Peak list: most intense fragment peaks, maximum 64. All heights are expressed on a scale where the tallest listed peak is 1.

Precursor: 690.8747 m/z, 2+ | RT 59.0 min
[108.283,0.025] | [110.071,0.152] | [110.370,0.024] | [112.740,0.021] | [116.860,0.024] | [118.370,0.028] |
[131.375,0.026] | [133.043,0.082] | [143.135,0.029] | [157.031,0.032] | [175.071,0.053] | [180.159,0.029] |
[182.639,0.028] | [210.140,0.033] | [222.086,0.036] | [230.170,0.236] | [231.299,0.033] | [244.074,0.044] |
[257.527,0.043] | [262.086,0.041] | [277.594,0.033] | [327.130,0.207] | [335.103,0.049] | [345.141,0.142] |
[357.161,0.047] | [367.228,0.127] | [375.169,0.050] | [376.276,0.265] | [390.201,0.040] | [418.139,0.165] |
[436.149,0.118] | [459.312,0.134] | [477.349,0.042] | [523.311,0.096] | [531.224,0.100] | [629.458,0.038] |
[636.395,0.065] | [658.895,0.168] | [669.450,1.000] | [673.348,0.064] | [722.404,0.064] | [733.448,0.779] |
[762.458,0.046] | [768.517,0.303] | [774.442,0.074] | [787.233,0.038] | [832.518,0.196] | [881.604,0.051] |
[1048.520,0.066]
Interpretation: SSC[+57.0215]TIVPLM[+15.9949]K[+229.1629] (high)
PTMs: carbamidomethylation on C3, oxidation on M9 and a TMT 6/10/11-plex tag on K10
Chemical formula: C56[13C]4H106N13[15N]O18S2
Precursor mass error: -0.5 ppm
Intensity explained: 68%
Bonds covered: 8 of 9
Source protein: Fatty acid synthase (FASN, A0ABI7YDG3)
Location: 930-939
Measured neutral mass: 1379.735 Da
Order taken from the database: none
Fragment annotation: {"133.043": "imm. C(cam)", "175.071": "b2", "230.170": "cleaved tag", "335.103": "b3", "357.161": "internal C[+57.0215]TI-H2O", "375.169": "internal C[+57.0215]TI", "376.276": "y1", "418.139": "b4-H2O", "436.149": "b4", "459.312": "y2-CH4SO", "523.311": "y2", "531.224": "b5-H2O", "636.395": "y3", "669.450": "y4-CH4SO", "733.448": "y4", "768.517": "y5-CH4SO", "832.518": "y5", "881.604": "y6-CH4SO"}

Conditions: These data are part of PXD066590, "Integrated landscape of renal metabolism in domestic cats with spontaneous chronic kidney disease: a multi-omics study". The sample comes from Felis catus. Experimental condition: material: kidney medulla. The protein sample was treated with trypsin for digestion. The instrument in this experiment was Orbitrap Fusion Lumos.